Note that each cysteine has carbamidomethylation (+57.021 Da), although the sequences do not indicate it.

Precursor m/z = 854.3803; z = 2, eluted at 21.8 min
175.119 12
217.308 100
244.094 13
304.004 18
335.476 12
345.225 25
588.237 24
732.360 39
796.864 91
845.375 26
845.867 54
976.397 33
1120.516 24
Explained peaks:
y(1): 175.119
y(3): 345.225
b(6): 588.237
y(7): 732.360
y(16)(2+): 796.864
prec-H2O(2+): 845.375
prec-NH3(2+): 845.867
b(10): 976.397
y(11): 1120.516
Top hit: DSGRGDSVSDNGSEGLR - 90%
Modified residues: none
Chemical formula: C64H106N24O31
Calculated monoisotopic mass: 1706.7456 Da
Mass error: +0.3 ppm
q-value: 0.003
Source protein: Programmed cell death protein 4 (PDCD4, A4IFD1)
Location: 70-86
Taxon: Bos taurus
Measured neutral mass: 1706.746 Da

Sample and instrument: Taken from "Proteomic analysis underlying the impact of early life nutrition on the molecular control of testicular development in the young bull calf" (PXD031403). The biological source of the sample is Bos taurus. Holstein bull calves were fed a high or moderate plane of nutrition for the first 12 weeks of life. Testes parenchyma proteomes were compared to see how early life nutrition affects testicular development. Sample details: material: testes parenchyma. enzyme=trypsin. Instrument: Q Exactive (fragmentation by HCD).